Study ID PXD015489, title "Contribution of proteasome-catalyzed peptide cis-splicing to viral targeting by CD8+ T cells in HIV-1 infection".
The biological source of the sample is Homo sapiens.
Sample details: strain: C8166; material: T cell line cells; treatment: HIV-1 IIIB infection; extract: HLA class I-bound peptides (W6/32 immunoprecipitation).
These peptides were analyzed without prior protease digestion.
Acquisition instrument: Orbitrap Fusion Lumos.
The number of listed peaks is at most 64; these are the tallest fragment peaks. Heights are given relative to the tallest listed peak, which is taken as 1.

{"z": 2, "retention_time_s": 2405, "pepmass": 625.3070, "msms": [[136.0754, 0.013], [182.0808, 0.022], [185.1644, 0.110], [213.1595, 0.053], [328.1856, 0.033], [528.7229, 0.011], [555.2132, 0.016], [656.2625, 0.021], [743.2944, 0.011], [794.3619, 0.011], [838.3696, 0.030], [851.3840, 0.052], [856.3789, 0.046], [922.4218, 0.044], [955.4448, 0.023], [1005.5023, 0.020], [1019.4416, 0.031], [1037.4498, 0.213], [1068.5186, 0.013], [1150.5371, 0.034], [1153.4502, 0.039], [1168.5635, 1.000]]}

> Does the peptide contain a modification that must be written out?
No reportable modification.

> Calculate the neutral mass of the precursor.
The value is 1248.599 Da, the product of (m/z − 1.00728) and 2.

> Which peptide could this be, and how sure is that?
VLDAGSSHTSLY (secure)

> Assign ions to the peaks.
- y10, 1037.4498
- a2, 185.1644
- b2, 213.1595
- y8, 851.3840
- y9, 922.4218
- y11, 1150.5371
- b3, 328.1856
- y10-18, 1019.4416
- b10, 955.4448
- y1, 182.0808
- immonium Y, 136.0754
- b11, 1068.5186
- y7, 794.3619

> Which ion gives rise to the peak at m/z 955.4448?
The ion b10 gives the peak at m/z 955.4448; it corresponds to the first 10 residues (VLDAGSSHTS), charge 1+.

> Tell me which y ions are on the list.
y1, y7, y8, y9, y10 and y11.

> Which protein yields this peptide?
Ectonucleoside triphosphate diphosphohydrolase 1 (ENTPD1, P49961), residues 52 to 63.

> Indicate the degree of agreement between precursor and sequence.
Since the calculated m/z is 625.3066, the error works out to +0.7 ppm.